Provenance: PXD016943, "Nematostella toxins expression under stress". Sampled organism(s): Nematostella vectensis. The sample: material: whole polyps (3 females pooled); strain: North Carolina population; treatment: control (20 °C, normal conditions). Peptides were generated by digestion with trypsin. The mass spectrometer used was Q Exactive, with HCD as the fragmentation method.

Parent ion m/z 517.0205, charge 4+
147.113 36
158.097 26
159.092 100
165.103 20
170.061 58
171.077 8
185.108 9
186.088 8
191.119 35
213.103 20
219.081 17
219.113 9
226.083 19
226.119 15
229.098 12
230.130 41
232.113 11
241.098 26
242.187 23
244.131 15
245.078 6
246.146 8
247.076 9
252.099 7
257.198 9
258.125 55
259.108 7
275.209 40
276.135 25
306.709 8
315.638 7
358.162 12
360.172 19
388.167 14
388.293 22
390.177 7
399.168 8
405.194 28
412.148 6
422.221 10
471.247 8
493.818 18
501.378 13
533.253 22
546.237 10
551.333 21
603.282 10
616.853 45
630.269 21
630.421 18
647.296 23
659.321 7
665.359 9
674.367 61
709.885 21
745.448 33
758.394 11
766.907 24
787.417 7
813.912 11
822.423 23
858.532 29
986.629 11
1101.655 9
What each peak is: 159.092 = immonium W; 674.367 = y11(2+); 258.125 = b2; 616.853 = y10(2+); 230.130 = a2; 275.209 = y2; 147.113 = y1; 191.119 = internal-AF-28; 745.448 = y6; 858.532 = y7; 405.194 = b3; 276.135 = internal-FQ; 766.907 = y13(2+); 242.187 = internal-KI; 647.296 = b5; 822.423 = y14-17(2+); 533.253 = b4; 388.293 = y3; 551.333 = y9(2+); 630.269 = b5-17; 709.885 = y12(2+); 630.421 = y5; 493.818 = y8(2+); 219.081 = internal-DM-28; 244.131 = internal-DK; 501.378 = y4; 358.162 = internal-IDE; 758.394 = y13-17(2+); 986.629 = y8; 219.113 = internal-AF; 257.198 = y2-18; 247.076 = internal-DM; 665.359 = y11-18(2+); 1101.655 = y9; 306.709 = y5-18(2+); 186.088 = internal-NA; 471.247 = internal-IDEL; 390.177 = internal-FQN; 245.078 = internal-DE
Top candidate: WAFQNADMDKIDELLKK [0.99]
Mods: none; Error: +8.6 ppm; Bond coverage: 15 of 16; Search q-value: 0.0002; Observed mass: 2064.053 Da; Stretches of unproven order: W1-A2